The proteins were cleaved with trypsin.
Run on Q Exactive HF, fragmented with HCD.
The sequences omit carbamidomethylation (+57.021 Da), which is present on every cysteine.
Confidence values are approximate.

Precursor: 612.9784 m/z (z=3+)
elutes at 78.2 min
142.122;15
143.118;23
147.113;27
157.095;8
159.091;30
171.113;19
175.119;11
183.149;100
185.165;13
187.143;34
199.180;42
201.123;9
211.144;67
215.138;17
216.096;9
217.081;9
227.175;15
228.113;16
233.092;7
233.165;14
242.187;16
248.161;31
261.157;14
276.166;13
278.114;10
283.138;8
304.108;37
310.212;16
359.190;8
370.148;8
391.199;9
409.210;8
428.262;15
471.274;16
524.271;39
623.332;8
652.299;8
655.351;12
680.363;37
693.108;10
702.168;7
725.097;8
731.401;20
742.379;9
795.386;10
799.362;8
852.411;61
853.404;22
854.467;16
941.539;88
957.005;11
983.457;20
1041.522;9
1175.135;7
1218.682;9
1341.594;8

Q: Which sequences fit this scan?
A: LKWPLSEMGDGVFETK
Confidence: 99%

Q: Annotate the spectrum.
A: y8 (852.411), y4 (524.271), y6 (680.363), y2 (248.161), imm. W (159.091), y1 (147.113), y15-H2O^2 (853.404), y9 (983.457), b2 (242.187), b7 (854.467), b3 (428.262), y7 (795.386), y3-H2O (359.190), y5 (623.332)

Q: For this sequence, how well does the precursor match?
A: +0.3 ppm, based on a calculated m/z of 612.9782.